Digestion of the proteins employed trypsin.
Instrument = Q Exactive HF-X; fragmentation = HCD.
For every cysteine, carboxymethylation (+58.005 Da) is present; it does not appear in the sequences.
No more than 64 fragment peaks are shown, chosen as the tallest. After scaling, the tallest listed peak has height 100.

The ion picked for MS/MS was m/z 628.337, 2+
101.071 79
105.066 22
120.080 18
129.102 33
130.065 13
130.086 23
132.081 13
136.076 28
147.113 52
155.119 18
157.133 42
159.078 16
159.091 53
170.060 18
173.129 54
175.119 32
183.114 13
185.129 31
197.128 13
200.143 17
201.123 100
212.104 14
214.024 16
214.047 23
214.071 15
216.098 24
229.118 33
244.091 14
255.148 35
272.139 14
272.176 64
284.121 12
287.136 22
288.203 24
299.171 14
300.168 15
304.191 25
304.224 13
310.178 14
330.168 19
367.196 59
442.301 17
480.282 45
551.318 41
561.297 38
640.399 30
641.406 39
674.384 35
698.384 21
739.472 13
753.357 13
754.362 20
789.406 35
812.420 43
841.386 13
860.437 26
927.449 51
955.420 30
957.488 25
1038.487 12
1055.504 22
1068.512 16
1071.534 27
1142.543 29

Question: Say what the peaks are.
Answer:
* 157.133 = a(2)
* 561.297 = y(5)
* 789.406 = y(7)
* 674.384 = y(6)
* 175.119 = y(1)
* 185.129 = b(2)
* 1071.534 = y(11)
* 860.437 = y(8)
* 957.488 = y(9)
* 288.203 = y(2)
* 299.171 = b(4)

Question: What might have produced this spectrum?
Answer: LAGGPADLSGELR
Estimated confidence: firm
Close rivals: none

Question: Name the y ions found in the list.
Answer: y1, y2, y5, y6, y7, y8, y9 and y11.

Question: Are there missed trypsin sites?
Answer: Zero missed sites.

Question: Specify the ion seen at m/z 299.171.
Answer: m/z 299.171 is identified as b(4), representing the first 4 residues (LAGG), charge 1+.